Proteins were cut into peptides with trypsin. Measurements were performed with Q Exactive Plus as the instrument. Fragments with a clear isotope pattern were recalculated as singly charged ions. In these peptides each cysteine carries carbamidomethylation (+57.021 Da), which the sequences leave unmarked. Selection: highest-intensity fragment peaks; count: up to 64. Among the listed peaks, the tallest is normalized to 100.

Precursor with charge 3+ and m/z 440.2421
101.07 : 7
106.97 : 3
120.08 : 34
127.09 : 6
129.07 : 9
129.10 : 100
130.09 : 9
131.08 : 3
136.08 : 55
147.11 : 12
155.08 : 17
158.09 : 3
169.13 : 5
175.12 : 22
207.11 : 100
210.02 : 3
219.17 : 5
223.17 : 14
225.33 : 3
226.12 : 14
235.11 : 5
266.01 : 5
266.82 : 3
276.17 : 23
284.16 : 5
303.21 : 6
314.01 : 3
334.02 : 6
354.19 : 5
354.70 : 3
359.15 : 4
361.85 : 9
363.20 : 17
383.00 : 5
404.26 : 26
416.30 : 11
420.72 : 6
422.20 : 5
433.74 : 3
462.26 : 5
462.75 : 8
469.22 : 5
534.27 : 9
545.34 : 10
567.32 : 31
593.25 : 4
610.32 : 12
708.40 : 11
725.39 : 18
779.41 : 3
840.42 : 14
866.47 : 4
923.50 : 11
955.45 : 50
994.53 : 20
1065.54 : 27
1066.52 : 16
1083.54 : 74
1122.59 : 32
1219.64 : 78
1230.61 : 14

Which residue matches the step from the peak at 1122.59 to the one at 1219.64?
Gap: 97.05 | Match: proline (P) | Residue mass: 97.05

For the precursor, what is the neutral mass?
Mass (neutral) 1317.704 Da, computed as (m/z − 1.00728) × 3.

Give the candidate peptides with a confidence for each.
VPGAAGGTYEIKR (prob. 0.99)

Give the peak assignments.
1219.64: y12, 136.08: Imm-Y, 1122.59: y11, 175.12: y1, 994.53: y9, 226.12: PGA internal, 610.32: y12++, 923.50: y8, 416.30: y3, 708.40: y5, 545.34: y4, 303.21: y2, 462.26: y8++, 169.13: a2, 866.47: y7, 433.74: y7++, 354.70: y5++, 158.09: y1-NH3

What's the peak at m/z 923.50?
You are looking at y8 at m/z 923.50, which corresponds to the last 8 residues (GGTYEIKR), charge 1+.

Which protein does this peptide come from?
Beta-glucosidase (SAMN05444388_104193, A0A1M5MJ24), residues 105 to 117.